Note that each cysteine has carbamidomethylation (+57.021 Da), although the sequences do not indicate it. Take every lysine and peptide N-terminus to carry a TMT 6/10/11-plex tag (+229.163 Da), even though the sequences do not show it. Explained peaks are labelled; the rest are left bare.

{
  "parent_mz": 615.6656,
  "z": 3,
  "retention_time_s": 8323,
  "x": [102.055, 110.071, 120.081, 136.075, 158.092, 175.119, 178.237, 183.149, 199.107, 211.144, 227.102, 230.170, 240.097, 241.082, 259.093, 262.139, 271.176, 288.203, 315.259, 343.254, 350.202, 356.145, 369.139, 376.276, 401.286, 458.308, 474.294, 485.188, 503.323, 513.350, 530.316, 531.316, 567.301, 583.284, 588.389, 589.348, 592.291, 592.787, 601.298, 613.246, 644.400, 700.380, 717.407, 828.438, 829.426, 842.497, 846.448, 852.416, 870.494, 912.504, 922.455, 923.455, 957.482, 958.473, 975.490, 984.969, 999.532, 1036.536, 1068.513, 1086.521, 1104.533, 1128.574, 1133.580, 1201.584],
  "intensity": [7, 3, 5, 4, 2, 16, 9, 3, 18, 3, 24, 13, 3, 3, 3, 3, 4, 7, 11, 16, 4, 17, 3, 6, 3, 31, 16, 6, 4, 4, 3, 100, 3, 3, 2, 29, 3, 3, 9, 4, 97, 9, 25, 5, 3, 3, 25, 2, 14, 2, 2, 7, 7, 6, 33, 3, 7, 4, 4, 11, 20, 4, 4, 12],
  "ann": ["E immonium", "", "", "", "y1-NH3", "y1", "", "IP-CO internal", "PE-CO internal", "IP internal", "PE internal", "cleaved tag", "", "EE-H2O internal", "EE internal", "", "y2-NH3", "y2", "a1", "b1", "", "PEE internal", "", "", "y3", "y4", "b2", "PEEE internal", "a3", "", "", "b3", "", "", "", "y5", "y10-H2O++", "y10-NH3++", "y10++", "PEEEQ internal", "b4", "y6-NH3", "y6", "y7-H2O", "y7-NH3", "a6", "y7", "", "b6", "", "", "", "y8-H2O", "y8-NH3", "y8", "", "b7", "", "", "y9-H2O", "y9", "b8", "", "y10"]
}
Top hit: IMGIPEEEQMGLLR
Estimated confidence: 99%
Modifications: only the fixed ones
Elemental formula: C77[13C]4H138N19[15N]O24S2
Mass error: +0.6 ppm
Explained intensity: 88%
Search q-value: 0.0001
Protein: Myosin-9 (MYH9, A0ABI7YXZ1)
Organism: Felis catus
Precursor neutral mass: 1843.975 Da
Order taken from the database: none

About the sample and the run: The sample is from Felis catus. Sample conditions: material: kidney medulla. Proteins were proteolysed with trypsin. The peptides were measured on Orbitrap Fusion Lumos.